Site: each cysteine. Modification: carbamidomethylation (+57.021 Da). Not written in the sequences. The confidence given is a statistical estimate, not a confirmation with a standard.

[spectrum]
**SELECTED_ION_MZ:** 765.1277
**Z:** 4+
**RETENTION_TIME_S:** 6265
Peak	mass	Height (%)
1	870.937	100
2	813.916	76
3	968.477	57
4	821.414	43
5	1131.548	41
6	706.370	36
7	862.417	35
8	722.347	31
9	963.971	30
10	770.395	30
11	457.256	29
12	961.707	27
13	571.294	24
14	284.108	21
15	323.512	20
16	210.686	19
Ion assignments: y15^2 (870.937) | y14^2 (813.916) | b9 (968.477) | b8 (821.414) | b10 (1131.548) | y15-17^2 (862.417) | b7 (722.347) | y16^2 (963.971) | y13^2 (770.395) | y4 (457.256) | y5 (571.294)
Match: AEELAHAVFYWNSEIDRIDVQNPANR 0.90
PTMs: none; Chemical formula: C135H201N39O43; Theoretical neutral mass: 3056.4740 Da; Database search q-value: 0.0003; Source protein: Vitellogenin (RvY_01318-1, A0A1D1UN12); Measured neutral mass: 3056.482 Da; Order not shown by the fragments: A1-A7, E14-Q21, P23-R26

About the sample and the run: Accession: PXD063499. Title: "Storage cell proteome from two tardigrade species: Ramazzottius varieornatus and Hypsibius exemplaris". Species in the dataset: Ramazzottius varieornatus and Hypsibius exemplaris. The sample: material: storage cells; treatment: starved 48 h. Protein digestion was performed with trypsin. Data were collected with HCD fragmentation on Orbitrap Exploris 480.